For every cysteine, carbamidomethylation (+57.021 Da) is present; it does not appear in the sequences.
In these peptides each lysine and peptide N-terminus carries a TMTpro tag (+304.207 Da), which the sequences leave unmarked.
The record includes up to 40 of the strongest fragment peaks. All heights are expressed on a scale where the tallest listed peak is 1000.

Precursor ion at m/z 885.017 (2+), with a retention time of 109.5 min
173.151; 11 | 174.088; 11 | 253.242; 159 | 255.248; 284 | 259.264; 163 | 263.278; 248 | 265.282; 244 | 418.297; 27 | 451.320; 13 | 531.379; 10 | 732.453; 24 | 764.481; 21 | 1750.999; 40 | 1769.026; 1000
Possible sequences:
1. LISNASDALEK (confidence 90%)
Calculated monoisotopic mass: 1768.0228 Da
Intensity explained: 49%
Cleavages seen: 5 of 10
Stretches of unproven order: S3-N4, A5-D7, A8-E10
Identified fragments: 451.320 (y1), 764.481 (y4), 418.297 (b1), 531.379 (b2), 732.453 (b4), 1769.026 (parent)

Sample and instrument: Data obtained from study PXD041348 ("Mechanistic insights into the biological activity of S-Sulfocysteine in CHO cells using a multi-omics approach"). Taxonomy: Cricetulus griseus. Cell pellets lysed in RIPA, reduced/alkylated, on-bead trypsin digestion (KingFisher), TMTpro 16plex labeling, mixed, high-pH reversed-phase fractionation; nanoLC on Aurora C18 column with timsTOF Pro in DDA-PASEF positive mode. Enzyme: trypsin. MS/MS acquired on timsTOF Pro.